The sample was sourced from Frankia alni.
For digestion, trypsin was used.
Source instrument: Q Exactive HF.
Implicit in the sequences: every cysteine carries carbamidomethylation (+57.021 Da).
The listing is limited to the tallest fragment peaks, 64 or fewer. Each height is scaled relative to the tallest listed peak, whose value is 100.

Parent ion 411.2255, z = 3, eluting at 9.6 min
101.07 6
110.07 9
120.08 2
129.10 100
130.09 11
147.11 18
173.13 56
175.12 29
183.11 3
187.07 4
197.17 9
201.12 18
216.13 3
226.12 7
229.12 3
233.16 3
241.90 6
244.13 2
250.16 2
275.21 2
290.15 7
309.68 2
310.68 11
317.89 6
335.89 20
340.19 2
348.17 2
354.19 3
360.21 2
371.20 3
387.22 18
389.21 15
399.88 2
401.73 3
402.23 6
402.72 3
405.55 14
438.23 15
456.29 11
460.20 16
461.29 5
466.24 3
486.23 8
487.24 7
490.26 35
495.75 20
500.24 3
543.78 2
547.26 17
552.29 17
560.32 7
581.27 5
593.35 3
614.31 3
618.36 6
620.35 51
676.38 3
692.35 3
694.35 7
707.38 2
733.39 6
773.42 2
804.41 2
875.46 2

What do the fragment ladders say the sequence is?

The precursor ion at m/z 411.2255 carries charge 3+, so its neutral mass is 1230.655 Da.

The y ladder begins at 19.018 (water plus a proton) and is read from the C-terminus:
y1 175.12: +156.10 = R
y2 290.15: +115.03 = D
y3 389.21: +99.06 = V
y4 490.26: +101.05 = T
y5 618.36: +128.10 = K
y6 733.39: +115.03 = D
y7 804.41: +71.02 = A
y8 875.46: +71.05 = A
From the end of the y ladder to the whole peptide (MH+): 356.20 = an unresolved gap

These steps get as far as (356.20 Da)AADKTVDR, leaving the gaps open.

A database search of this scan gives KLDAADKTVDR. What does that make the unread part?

356.20: KLD, 356.206 by calculation
Whole peptide: calculated 1230.657 Da, measured 1230.655.

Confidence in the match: almost certain, 99%
Explained peaks: 175.12 (y_1), 290.15 (y_2), 389.21 (y_3), 490.26 (y_4), 618.36 (y_5), 309.68 (y_5^2), 733.39 (y_6), 804.41 (y_7), 875.46 (y_8), 438.23 (y_8^2), 495.75 (y_9^2), 552.29 (y_10^2), 614.31 (b_6), 371.20 (y_3-18), 487.24 (y_9-17^2), 340.19 (b_3-17), 405.55 (p-17^3)